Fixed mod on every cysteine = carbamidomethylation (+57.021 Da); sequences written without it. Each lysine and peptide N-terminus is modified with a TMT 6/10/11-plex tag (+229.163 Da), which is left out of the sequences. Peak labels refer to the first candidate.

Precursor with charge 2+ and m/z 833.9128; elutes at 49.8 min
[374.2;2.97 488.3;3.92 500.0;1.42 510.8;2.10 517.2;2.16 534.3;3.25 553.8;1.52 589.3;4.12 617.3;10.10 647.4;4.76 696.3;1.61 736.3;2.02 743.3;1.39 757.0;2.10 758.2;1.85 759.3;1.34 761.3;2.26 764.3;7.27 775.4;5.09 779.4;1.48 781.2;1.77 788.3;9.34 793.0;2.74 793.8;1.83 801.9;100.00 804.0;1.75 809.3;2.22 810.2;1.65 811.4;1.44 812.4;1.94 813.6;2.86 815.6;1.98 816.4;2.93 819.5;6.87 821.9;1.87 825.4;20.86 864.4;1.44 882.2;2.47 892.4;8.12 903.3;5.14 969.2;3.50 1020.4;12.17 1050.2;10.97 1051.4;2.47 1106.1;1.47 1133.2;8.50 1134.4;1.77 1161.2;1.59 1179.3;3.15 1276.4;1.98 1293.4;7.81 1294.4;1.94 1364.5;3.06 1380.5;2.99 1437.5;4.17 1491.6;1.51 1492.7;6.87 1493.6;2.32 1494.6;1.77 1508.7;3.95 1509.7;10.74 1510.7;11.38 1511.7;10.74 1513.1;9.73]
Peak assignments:
534.3: y4
775.4: y6
903.3: y7
1050.2: y8
1179.3: y9
1380.5: y11
488.3: b3
617.3: b4
764.3: b5
892.4: b6
1020.4: b7
1133.2: b8
1364.5: b10
1492.7: b11
517.2: y4-NH3
589.3: a4
736.3: a5
1051.4: y8 iso1
1134.4: b8 iso1
1493.6: b11 iso1
Candidates:
1) GSNEFQQLCAQR [99%]
Modified residues: only the fixed ones
Chemical formula: C66[13C]4H112N21[15N]O23S
Mass error: +0.9 ppm
Matched intensity: 29%
Bond coverage: 9 of 11
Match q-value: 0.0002
Organism: Homo sapiens
Order not fixed by the main ion series: S2-N3, C9-A10

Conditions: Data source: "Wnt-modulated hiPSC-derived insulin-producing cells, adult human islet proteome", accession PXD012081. The specimen is from Homo sapiens. The sample: run type: fraction series; material: hiPSC-derived pancreatic endocrine cells and adult pancreatic islets (mixed in TMT pool); extract: basic pH reversed-phase peptide fraction. The peptides result from digestion with trypsin. Peptides were fragmented with CID and the spectra were recorded on Orbitrap Fusion. Fragment tolerance: 0.5 m/z.